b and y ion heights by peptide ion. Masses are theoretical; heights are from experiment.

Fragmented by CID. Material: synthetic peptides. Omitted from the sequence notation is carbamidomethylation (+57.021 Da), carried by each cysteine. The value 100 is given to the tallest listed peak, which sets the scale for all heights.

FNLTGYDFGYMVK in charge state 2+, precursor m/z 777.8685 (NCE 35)
246.181 (4) y2
262.119 (25) b2
375.203 (18) b3
377.222 (9) y3
476.250 (17) b4
533.272 (6) b5
540.285 (8) y4
597.307 (15) y5
647.313 (21) y11^2+
696.335 (11) b6
744.375 (24) y6
811.362 (10) b7
859.402 (38) y7
958.430 (8) b8
1015.452 (6) b9
1022.465 (28) y8
1079.487 (100) y9
1178.515 (10) b10
1180.534 (91) y10
1293.618 (34) y11
1309.556 (15) b11
1407.661 (2) y12
1408.624 (12) b12

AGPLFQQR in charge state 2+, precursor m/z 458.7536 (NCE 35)
175.119 (4) y1
226.119 (4) b3
303.178 (5) y2
339.203 (6) b4
394.724 (100) y6^2+
423.235 (10) y7^2+
431.236 (14) y3
486.271 (7) b5
578.305 (25) y4
614.330 (2) b6
691.389 (3) y5
742.388 (2) b7
788.441 (1) y6

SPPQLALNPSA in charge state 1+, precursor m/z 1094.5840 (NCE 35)
410.203 (3) b4
523.287 (9) b5
594.325 (14) b6
685.388 (4) y7
707.409 (37) b7
821.452 (100) b8
910.499 (20) y9
918.504 (7) b9
1005.536 (11) b10
1007.552 (3) y10